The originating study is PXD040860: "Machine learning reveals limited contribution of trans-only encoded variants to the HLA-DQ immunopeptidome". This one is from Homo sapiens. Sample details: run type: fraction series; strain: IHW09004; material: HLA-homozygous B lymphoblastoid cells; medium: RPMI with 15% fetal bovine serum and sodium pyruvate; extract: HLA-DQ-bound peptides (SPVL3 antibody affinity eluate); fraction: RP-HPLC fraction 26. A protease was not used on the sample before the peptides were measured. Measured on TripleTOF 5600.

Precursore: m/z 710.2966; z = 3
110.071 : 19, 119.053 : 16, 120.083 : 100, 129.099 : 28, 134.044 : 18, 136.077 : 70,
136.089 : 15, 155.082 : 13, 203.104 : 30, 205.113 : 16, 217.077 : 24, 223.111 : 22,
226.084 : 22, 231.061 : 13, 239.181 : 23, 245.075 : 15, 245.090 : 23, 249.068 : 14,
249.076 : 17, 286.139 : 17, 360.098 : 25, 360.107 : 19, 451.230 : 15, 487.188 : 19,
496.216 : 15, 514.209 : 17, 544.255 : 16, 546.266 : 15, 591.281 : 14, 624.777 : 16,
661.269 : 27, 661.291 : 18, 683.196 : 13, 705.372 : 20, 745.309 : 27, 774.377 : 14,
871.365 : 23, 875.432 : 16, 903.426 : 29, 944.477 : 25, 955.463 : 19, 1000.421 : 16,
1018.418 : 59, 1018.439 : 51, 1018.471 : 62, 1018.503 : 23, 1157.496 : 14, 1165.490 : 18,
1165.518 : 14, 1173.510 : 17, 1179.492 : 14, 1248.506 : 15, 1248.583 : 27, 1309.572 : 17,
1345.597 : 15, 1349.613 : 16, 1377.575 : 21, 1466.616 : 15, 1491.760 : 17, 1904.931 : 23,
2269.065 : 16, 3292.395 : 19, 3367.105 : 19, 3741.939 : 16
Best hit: FPTEADLEDFTEAAVDEDD
Conf.: 99%
Could also be: -
Modified residues: none
Elemental formula: C91H129N19O40
Calculated monoisotopic mass: 2127.8644 Da
Mass error: +1.7 ppm
Observed mass: 2127.868 Da
Stretches of unproven order: F1-A5, T11-A13, A14-E17
Assignments:
imm F	120.083
y(1)	134.044
y(2)-H2O	231.061
y(2)	249.068
int. AVD	286.139
y(3)-H2O	360.107
b(5)	546.266
b(6)	661.291
b(7)	774.377
a(8)	875.432
b(8)	903.426
b(9)-H2O	1000.421
b(9)	1018.439
b(10)	1165.518
b(11)-H2O	1248.506
b(12)-H2O	1377.575
b(13)	1466.616